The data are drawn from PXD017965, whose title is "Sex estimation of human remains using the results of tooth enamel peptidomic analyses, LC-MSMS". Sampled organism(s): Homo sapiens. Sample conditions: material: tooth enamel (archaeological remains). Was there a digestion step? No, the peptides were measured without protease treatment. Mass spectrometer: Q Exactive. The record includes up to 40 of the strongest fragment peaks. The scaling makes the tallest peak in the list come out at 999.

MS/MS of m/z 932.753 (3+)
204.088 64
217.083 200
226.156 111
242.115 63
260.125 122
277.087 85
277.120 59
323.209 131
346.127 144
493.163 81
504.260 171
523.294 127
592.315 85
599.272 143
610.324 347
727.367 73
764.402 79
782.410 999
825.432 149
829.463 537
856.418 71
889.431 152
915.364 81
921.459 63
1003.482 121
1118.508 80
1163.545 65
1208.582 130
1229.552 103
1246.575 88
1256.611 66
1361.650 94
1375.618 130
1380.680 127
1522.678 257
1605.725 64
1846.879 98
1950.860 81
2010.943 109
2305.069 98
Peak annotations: {"260.13": "y3 +SPG", "782.41": "y8", "1380.68": "y13", "217.08": "b2 +SE", "346.13": "b3 +E", "493.16": "b4 +M(+15.99)", "242.12": "y3-18", "764.40": "y8-18", "2010.94": "y18-17", "323.21": "internal PPK", "523.29": "internal PPKAE", "599.27": "internal PKEED", "610.32": "internal PPKAES"}
Proposed sequence: SEEM(+15.99)FEQDFEKPKEEDPPKAESPG
Conf.: fairly confident, 90%
Other contenders: none in contention
Modifications: oxidation on M4
Molecular formula: C120H178N28O47S
Explained intensity: 46%
Bonds covered: 6 of 23
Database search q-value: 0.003
Protein match: Enamelin (ENAM, Q9NRM1)
Position in protein: 216-239
Organism: Homo sapiens
Measured neutral mass: 2795.237 Da
Residues the ladder does not order: S1-E2, F5-K11, P12-D16, P17-E21, S22-G24